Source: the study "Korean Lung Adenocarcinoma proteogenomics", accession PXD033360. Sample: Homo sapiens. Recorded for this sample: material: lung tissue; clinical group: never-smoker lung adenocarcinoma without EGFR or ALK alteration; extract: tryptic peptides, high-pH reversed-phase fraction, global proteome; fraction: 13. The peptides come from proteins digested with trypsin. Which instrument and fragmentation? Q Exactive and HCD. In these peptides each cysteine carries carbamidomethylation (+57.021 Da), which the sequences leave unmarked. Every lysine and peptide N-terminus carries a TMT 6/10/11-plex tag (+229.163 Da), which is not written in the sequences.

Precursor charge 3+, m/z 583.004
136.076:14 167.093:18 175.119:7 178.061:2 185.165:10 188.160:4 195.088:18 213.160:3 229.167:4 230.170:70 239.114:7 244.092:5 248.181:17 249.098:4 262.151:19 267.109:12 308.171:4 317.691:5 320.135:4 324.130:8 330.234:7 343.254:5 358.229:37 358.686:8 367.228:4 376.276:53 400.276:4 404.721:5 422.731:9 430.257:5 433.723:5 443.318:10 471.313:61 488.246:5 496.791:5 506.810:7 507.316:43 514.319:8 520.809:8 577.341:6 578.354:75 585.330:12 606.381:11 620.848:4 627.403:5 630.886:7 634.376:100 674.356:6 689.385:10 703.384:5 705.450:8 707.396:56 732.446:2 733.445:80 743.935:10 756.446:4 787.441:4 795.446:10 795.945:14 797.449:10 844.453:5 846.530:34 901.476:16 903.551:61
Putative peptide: QLYVLGHEAMK - 0.99
PTMs: only the fixed ones
Elemental formula: C74[13C]8H133N17[15N]2O20S
Theoretical neutral mass: 1745.9904 Da
Explained intensity: 80%
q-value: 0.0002
Protein match: Ubiquitin-like modifier-activating enzyme 1 (UBA1, P22314)
Organism: Homo sapiens
Precursor neutral mass: 1745.990 Da
Stretches of unproven order: none
Annotated peaks:
  136.076 imm. Y
  167.093 GH-CO internal
  185.165 VL-CO internal
  195.088 GH internal
  213.160 VL internal
  230.170 tag ion
  239.114 HE-CO internal
  249.098 HE-H2O internal
  267.109 HE internal
  308.171 LGH internal
  324.130 GHE internal
  330.234 a1
  358.229 b1
  376.276 y1
  422.731 y5 2+
  443.318 a2
  471.313 b2
  507.316 y2
  520.809 b7 2+
  578.354 y3
  585.330 b8 2+
  606.381 a3
  620.848 b9 2+
  634.376 b3
  689.385 y4-H2O
  705.450 a4
  707.396 y4
  733.445 b4
  844.453 y5
  846.530 b5
  901.476 y6
  903.551 b6
Likely co-fragmented peptide: LGNIEFKPESR, charge 3, m/z 583.34; its peaks: y1 175.119, y2 262.151, b2 400.276, y4 488.246, b3 514.319, b4 627.403, b5 756.446